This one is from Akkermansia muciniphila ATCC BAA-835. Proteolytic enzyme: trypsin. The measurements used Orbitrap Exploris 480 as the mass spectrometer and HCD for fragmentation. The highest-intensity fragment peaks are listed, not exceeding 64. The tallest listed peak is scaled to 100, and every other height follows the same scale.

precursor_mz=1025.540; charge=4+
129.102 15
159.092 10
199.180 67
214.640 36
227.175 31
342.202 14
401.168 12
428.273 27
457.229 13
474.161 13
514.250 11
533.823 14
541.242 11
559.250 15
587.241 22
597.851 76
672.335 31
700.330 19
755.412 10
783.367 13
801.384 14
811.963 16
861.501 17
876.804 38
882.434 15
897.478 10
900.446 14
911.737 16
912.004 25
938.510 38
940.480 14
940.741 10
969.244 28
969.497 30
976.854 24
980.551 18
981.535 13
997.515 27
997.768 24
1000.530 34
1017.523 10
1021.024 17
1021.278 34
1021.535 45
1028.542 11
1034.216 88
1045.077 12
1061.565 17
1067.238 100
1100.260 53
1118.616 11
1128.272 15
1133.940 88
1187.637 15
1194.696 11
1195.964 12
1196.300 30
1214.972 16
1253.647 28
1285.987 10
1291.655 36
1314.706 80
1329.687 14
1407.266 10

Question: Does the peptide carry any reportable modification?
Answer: No modifications to list.

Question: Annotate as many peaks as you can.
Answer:
* 428.273 = y3 +RPR
* 214.640 = y3(2+)
* 533.823 = y9(2+)
* 1194.696 = y11 +GA
* 597.851 = y11(2+)
* 811.963 = y15(2+)
* 861.501 = y16(2+) +V
* 980.551 = y18(2+) +HT
* 1045.077 = y19(2+) +E
* 1118.616 = y20(2+) +F
* 1314.706 = y24(2+)
* 876.804 = y24(3+)
* 1407.266 = y26(2+) +GK
* 938.510 = y26(3+)
* 976.854 = y27(3+) +D
* 1000.530 = y28(3+) +A
* 1034.216 = y29(3+) +T
* 1067.238 = y30(3+) +V
* 1100.260 = y31(3+) +V
* 1133.940 = y32(3+) +T
* 1195.964 = y33(3+) +W
* 1214.972 = y34(3+) +G
* 1291.655 = y36(3+) +DD
* 227.175 = b2 +IL
* 342.202 = b3 +D
* 457.229 = b4 +D
* 514.250 = b5 +G
* 700.330 = b6 +W
* 801.384 = b7 +T
* 900.446 = b8 +V
* 783.367 = b7-H2O
* 882.434 = b8-H2O
* 199.180 = a2
* 672.335 = a6
* 1021.024 = precursor-H2O(4+)
* 1021.278 = precursor-NH3(4+)
* 401.168 = int LDDG
* 474.161 = int DDGW
* 159.092 = imm W
* 1021.535 = precursor-NH3(4+) M+1
* 1196.300 = y33(3+) M+1

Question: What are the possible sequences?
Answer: ILDDGWTVVTADGKPSAHFEHTVIVTDGAPLIVTDRPR (confidence 99%)

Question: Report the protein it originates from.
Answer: Methionine aminopeptidase (map, B2UQN2), residues 216 to 253.

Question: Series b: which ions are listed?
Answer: b2, b3, b4, b5, b6, b7 and b8.